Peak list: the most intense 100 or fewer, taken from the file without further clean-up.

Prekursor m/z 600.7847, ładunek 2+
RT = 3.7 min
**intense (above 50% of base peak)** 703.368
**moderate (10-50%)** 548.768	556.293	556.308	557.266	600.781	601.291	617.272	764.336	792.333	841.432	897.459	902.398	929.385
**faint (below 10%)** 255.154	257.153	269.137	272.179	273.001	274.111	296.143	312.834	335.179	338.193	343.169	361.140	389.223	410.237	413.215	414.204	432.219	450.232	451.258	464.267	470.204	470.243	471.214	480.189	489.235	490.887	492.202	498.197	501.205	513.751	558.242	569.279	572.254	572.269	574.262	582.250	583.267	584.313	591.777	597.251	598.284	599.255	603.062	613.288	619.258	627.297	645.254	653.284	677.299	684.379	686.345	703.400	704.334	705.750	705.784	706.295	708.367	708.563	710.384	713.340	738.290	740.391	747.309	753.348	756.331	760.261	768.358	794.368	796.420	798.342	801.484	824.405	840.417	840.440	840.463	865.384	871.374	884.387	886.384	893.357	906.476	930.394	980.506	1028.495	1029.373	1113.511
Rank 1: SSEGHFFHPR
P(correct): 99%
Modified residues: none
Calculated mass: 1199.5472 Da
Error: +6.4 ppm
Backbone bonds with an ion: 8 of 9
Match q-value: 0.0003
Observed mass: 1199.555 Da
Residues whose order the peaks leave open: P9-R10
Annotation:
361.140 → b4
470.204 → a5
480.189 → b5-H2O
498.197 → b5
513.751 → y8^2+
556.293 → y4
557.266 → y9^2+
591.777 → precursor-H2O^2+
600.781 → precursor^2+
617.272 → a6
645.254 → b6
686.345 → y5-NH3
703.368 → y5
764.336 → a7
792.333 → b7
840.417 → y6
897.459 → y7
929.385 → b8
930.394 → b8 isotope
1113.511 → y9

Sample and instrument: Proteolytic enzyme: trypsin.